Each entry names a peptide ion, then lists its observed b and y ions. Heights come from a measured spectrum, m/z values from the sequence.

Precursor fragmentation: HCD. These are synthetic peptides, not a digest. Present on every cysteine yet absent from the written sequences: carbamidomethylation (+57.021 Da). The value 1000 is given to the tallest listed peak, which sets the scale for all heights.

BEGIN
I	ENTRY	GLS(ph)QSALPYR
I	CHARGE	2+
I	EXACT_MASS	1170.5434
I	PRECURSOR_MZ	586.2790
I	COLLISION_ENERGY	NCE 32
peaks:
MZ=171.1128 i=80 assignment=b2
MZ=175.1190 i=150 assignment=y1
MZ=310.1818 i=110 assignment=y5²⁺
MZ=338.1112 i=30 assignment=b3
MZ=338.1823 i=40 assignment=y2
MZ=435.2350 i=1000 assignment=y3
MZ=548.3191 i=320 assignment=y4
MZ=619.3562 i=420 assignment=y5
MZ=706.3882 i=650 assignment=y6
MZ=834.4468 i=110 assignment=y7
MZ=1001.4452 i=30 assignment=y8
END

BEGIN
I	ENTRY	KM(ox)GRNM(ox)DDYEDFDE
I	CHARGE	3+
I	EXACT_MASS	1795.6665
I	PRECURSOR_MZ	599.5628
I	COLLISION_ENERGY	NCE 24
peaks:
MZ=148.0604 i=630 assignment=y1
MZ=263.0874 i=470 assignment=y2
MZ=410.1558 i=30 assignment=y3
MZ=490.6999 i=70 assignment=b8²⁺
MZ=525.1827 i=40 assignment=y4
MZ=572.2315 i=110 assignment=b9²⁺
MZ=636.7528 i=330 assignment=b10²⁺
MZ=694.2663 i=1000 assignment=b11²⁺
MZ=767.8005 i=680 assignment=b12²⁺
MZ=817.2886 i=20 assignment=y6
MZ=825.3140 i=1000 assignment=b13²⁺
MZ=980.3925 i=20 assignment=b8
END

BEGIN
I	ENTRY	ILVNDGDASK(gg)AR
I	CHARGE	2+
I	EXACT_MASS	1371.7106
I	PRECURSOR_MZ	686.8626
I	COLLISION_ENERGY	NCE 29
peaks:
MZ=175.1190 i=70 assignment=y1
MZ=227.1754 i=820 assignment=b2
MZ=246.1561 i=80 assignment=y2
MZ=326.2438 i=100 assignment=b3
MZ=440.2867 i=20 assignment=b4
MZ=467.2229 i=50 assignment=y8²⁺
MZ=488.2939 i=70 assignment=y3
MZ=524.2443 i=160 assignment=y9²⁺
MZ=555.3137 i=30 assignment=b5
MZ=573.7785 i=250 assignment=y10²⁺
MZ=575.3260 i=160 assignment=y4
MZ=630.3206 i=90 assignment=y11²⁺
MZ=646.3631 i=280 assignment=y5
MZ=761.3900 i=130 assignment=y6
MZ=818.4115 i=520 assignment=y7
MZ=933.4385 i=460 assignment=y8
MZ=1047.4813 i=1000 assignment=y9
MZ=1146.5498 i=640 assignment=y10
MZ=1259.6339 i=40 assignment=y11
END

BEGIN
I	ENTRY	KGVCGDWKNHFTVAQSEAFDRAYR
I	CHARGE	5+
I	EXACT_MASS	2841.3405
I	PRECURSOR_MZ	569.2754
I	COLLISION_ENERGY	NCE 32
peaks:
MZ=175.1190 i=230 assignment=y1
MZ=186.1237 i=20 assignment=b2
MZ=283.1639 i=200 assignment=y4²⁺
MZ=285.1921 i=50 assignment=b3
MZ=338.1823 i=20 assignment=y2
MZ=340.6774 i=20 assignment=y5²⁺
MZ=349.1676 i=10 assignment=b9³⁺
MZ=394.8539 i=50 assignment=b10³⁺
MZ=414.2116 i=70 assignment=y6²⁺
MZ=414.8669 i=10 assignment=y10³⁺
MZ=438.5460 i=20 assignment=y11³⁺
MZ=443.8767 i=40 assignment=b11³⁺
MZ=445.2228 i=40 assignment=b4
MZ=449.7301 i=380 assignment=y7²⁺
MZ=477.5593 i=110 assignment=b12³⁺
MZ=502.2442 i=20 assignment=b5
MZ=505.2513 i=80 assignment=y13³⁺
MZ=510.5821 i=20 assignment=b13³⁺
MZ=514.2514 i=230 assignment=y8²⁺
MZ=534.2612 i=30 assignment=b14³⁺
MZ=557.7675 i=1000 assignment=y9²⁺
MZ=565.3205 i=80 assignment=y4
MZ=576.9473 i=10 assignment=b15³⁺
MZ=591.7773 i=380 assignment=b10²⁺
MZ=599.9604 i=20 assignment=y15³⁺
MZ=617.2712 i=270 assignment=b6
MZ=621.7968 i=490 assignment=y10²⁺
MZ=637.9747 i=20 assignment=y16³⁺
MZ=657.3153 i=750 assignment=y11²⁺
MZ=665.3115 i=80 assignment=b11²⁺
MZ=680.3475 i=20 assignment=y5
MZ=680.6730 i=20 assignment=y17³⁺
MZ=706.8495 i=340 assignment=y12²⁺
MZ=715.8353 i=90 assignment=b12²⁺
MZ=757.3734 i=280 assignment=y13²⁺
MZ=765.3695 i=60 assignment=b13²⁺
MZ=800.8881 i=70 assignment=b14²⁺
MZ=803.3505 i=30 assignment=b7
MZ=830.9075 i=40 assignment=y14²⁺
MZ=853.3925 i=20 assignment=y21³⁺
MZ=899.4370 i=20 assignment=y15²⁺
MZ=931.4454 i=10 assignment=b8
END

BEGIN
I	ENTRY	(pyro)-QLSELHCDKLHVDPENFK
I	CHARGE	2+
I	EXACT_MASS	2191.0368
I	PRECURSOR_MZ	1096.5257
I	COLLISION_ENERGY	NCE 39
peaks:
MZ=147.1128 i=180 assignment=y1
MZ=225.1234 i=70 assignment=b2
MZ=294.1812 i=240 assignment=y2
MZ=312.1554 i=250 assignment=b3
MZ=408.2242 i=420 assignment=y3
MZ=441.1980 i=310 assignment=b4
MZ=537.2667 i=120 assignment=y4
MZ=554.2820 i=80 assignment=b5
MZ=634.3195 i=1000 assignment=y5
MZ=672.8219 i=90 assignment=b11²⁺
MZ=691.3409 i=460 assignment=b6
MZ=749.3464 i=130 assignment=y6
MZ=779.8696 i=50 assignment=b13²⁺
MZ=848.4149 i=40 assignment=y7
MZ=851.3716 i=170 assignment=b7
MZ=966.3986 i=310 assignment=b8
MZ=985.4738 i=80 assignment=y8
MZ=1094.4935 i=250 assignment=b9
MZ=1098.5579 i=40 assignment=y9
MZ=1207.5776 i=90 assignment=b10
MZ=1344.6365 i=90 assignment=b11
MZ=1443.7050 i=40 assignment=b12
MZ=1558.7318 i=110 assignment=b13
END

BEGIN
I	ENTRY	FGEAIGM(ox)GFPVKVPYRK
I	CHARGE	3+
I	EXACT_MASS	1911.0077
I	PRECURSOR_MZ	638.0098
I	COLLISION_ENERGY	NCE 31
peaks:
MZ=147.1128 i=80 assignment=y1
MZ=205.0972 i=390 assignment=b2
MZ=334.1397 i=290 assignment=b3
MZ=405.1768 i=340 assignment=b4
MZ=493.8109 i=160 assignment=y8²⁺
MZ=518.2609 i=40 assignment=b5
MZ=563.3300 i=390 assignment=y4
MZ=567.3452 i=50 assignment=y9²⁺
MZ=595.8558 i=110 assignment=y10²⁺
MZ=662.3984 i=150 assignment=y5
MZ=669.3735 i=90 assignment=y11²⁺
MZ=697.8843 i=1000 assignment=y12²⁺
MZ=754.4263 i=470 assignment=y13²⁺
MZ=789.9449 i=480 assignment=y14²⁺
MZ=854.4662 i=210 assignment=y15²⁺
MZ=882.9769 i=430 assignment=y16²⁺
MZ=986.6146 i=370 assignment=y8
MZ=1190.7045 i=40 assignment=y10
END

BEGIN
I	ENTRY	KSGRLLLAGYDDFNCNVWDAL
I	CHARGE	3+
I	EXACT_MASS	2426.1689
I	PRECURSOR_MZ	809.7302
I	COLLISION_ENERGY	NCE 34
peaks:
MZ=132.1019 i=1000 assignment=y1
MZ=203.1390 i=720 assignment=y2
MZ=216.1343 i=30 assignment=b2
MZ=318.1660 i=90 assignment=y3
MZ=328.2161 i=60 assignment=b6²⁺
MZ=384.7581 i=100 assignment=b7²⁺
MZ=420.2767 i=110 assignment=b8²⁺
MZ=429.2568 i=40 assignment=b4
MZ=448.7874 i=70 assignment=b9²⁺
MZ=504.2453 i=110 assignment=y4
MZ=530.3191 i=120 assignment=b10²⁺
MZ=542.3409 i=80 assignment=b5
MZ=587.8326 i=220 assignment=b11²⁺
MZ=645.3461 i=790 assignment=b12²⁺
MZ=655.4250 i=280 assignment=b6
MZ=718.8802 i=380 assignment=b13²⁺
MZ=768.5090 i=260 assignment=b7
MZ=775.9017 i=410 assignment=b14²⁺
MZ=839.5461 i=270 assignment=b8
MZ=855.9171 i=220 assignment=b15²⁺
MZ=896.5676 i=110 assignment=b9
MZ=912.9385 i=740 assignment=b16²⁺
MZ=962.4727 i=450 assignment=b17²⁺
MZ=1059.6310 i=70 assignment=b10
MZ=1113.0259 i=100 assignment=b19²⁺
MZ=1174.6578 i=60 assignment=b11
MZ=1289.6848 i=120 assignment=b12
MZ=1550.7961 i=30 assignment=b14
END

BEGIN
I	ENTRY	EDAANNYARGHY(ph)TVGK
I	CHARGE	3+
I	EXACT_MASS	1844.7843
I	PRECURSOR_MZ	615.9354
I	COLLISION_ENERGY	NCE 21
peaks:
MZ=147.1128 i=20 assignment=y1
MZ=204.1343 i=50 assignment=y2
MZ=245.0768 i=290 assignment=b2
MZ=316.1139 i=130 assignment=b3
MZ=387.1510 i=50 assignment=b4
MZ=421.1838 i=20 assignment=y7²⁺
MZ=499.2344 i=70 assignment=y8²⁺
MZ=534.7529 i=150 assignment=y9²⁺
MZ=600.2631 i=50 assignment=b11²⁺
MZ=647.2800 i=50 assignment=y5
MZ=673.3061 i=370 assignment=y11²⁺
MZ=730.3275 i=790 assignment=y12²⁺
MZ=765.8461 i=650 assignment=y13²⁺
MZ=772.3017 i=20 assignment=b13²⁺
MZ=801.3646 i=1000 assignment=y14²⁺
MZ=821.8359 i=20 assignment=b14²⁺
MZ=841.3604 i=90 assignment=y7
MZ=850.3467 i=90 assignment=b15²⁺
MZ=858.8781 i=150 assignment=y15²⁺
END

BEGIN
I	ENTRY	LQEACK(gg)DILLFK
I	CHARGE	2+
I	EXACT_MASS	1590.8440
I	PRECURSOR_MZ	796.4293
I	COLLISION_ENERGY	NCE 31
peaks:
MZ=147.1128 i=520 assignment=y1
MZ=242.1499 i=1000 assignment=b2
MZ=294.1812 i=910 assignment=y2
MZ=371.1925 i=350 assignment=b3
MZ=407.2653 i=300 assignment=y3
MZ=520.3494 i=350 assignment=y4
MZ=633.4334 i=230 assignment=y5
MZ=675.8579 i=200 assignment=y10²⁺
MZ=739.8872 i=390 assignment=y11²⁺
MZ=748.4603 i=200 assignment=y6
MZ=990.5983 i=330 assignment=y7
MZ=1072.5092 i=320 assignment=b8
MZ=1150.6289 i=430 assignment=y8
MZ=1185.5933 i=170 assignment=b9
MZ=1221.6660 i=590 assignment=y9
MZ=1298.6772 i=140 assignment=b10
MZ=1350.7086 i=830 assignment=y10
END

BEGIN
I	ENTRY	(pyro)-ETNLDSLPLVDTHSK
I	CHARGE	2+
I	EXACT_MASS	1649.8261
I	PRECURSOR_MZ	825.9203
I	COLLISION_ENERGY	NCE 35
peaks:
MZ=147.1128 i=20 assignment=y1
MZ=213.0870 i=50 assignment=b2
MZ=234.1448 i=60 assignment=y2
MZ=327.1299 i=850 assignment=b3
MZ=371.2037 i=220 assignment=y3
MZ=440.2140 i=530 assignment=b4
MZ=448.7455 i=70 assignment=y8²⁺
MZ=472.2514 i=270 assignment=y4
MZ=555.2409 i=140 assignment=b5
MZ=587.2784 i=240 assignment=y5
MZ=642.2729 i=140 assignment=b6
MZ=686.3468 i=140 assignment=y6
MZ=709.3515 i=10 assignment=b13²⁺
MZ=799.4308 i=60 assignment=y7
MZ=896.4836 i=1000 assignment=y8
MZ=1009.5677 i=100 assignment=y9
MZ=1096.5997 i=130 assignment=y10
MZ=1211.6266 i=120 assignment=y11
MZ=1324.7107 i=10 assignment=y12
END

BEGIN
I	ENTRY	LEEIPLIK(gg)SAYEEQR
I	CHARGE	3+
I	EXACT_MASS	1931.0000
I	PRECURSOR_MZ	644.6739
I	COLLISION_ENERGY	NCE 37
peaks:
MZ=175.1190 i=180 assignment=y1
MZ=243.1339 i=790 assignment=b2
MZ=303.1775 i=150 assignment=y2
MZ=372.1765 i=440 assignment=b3
MZ=432.2201 i=140 assignment=y3
MZ=485.2606 i=40 assignment=b4
MZ=561.2627 i=170 assignment=y4
MZ=562.7702 i=60 assignment=y8²⁺
MZ=582.3134 i=40 assignment=b5
MZ=619.3122 i=60 assignment=y9²⁺
MZ=724.3260 i=270 assignment=y5
MZ=795.3632 i=310 assignment=y6
MZ=882.3952 i=1000 assignment=y7
MZ=1124.5331 i=560 assignment=y8
MZ=1237.6172 i=270 assignment=y9
MZ=1350.7012 i=90 assignment=y10
MZ=1447.7540 i=110 assignment=y11
END

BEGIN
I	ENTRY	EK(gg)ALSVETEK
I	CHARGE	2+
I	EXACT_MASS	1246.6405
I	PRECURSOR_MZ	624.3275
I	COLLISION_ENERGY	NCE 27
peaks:
MZ=147.1128 i=80 assignment=y1
MZ=276.1554 i=70 assignment=y2
MZ=372.1878 i=190 assignment=b2
MZ=377.2031 i=180 assignment=y3
MZ=443.2249 i=100 assignment=b3
MZ=506.2457 i=230 assignment=y4
MZ=556.3090 i=40 assignment=b4
MZ=559.8062 i=130 assignment=y9²⁺
MZ=605.3141 i=170 assignment=y5
MZ=643.3409 i=10 assignment=b5
MZ=692.3461 i=720 assignment=y6
MZ=742.4094 i=20 assignment=b6
MZ=805.4302 i=490 assignment=y7
MZ=871.4520 i=20 assignment=b7
MZ=876.4673 i=1000 assignment=y8
MZ=1101.5422 i=20 assignment=b9
END

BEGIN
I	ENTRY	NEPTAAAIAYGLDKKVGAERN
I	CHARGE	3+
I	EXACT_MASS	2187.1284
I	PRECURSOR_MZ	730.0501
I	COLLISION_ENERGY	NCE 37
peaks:
MZ=133.0608 i=920 assignment=y1
MZ=244.0928 i=1000 assignment=b2
MZ=289.1619 i=180 assignment=y2
MZ=323.1694 i=80 assignment=y6²⁺
MZ=489.2416 i=80 assignment=y4
MZ=546.2631 i=270 assignment=y5
MZ=645.3315 i=250 assignment=y6
MZ=675.3622 i=250 assignment=y12²⁺
MZ=710.8808 i=230 assignment=y13²⁺
MZ=767.4229 i=190 assignment=y14²⁺
MZ=773.4265 i=220 assignment=y7
MZ=802.9414 i=140 assignment=y15²⁺
MZ=838.4600 i=200 assignment=y16²⁺
MZ=873.9785 i=140 assignment=y17²⁺
MZ=901.5214 i=350 assignment=y8
MZ=924.5023 i=240 assignment=y18²⁺
MZ=1186.6538 i=240 assignment=y11
MZ=1349.7172 i=160 assignment=y12
MZ=1420.7543 i=200 assignment=y13
END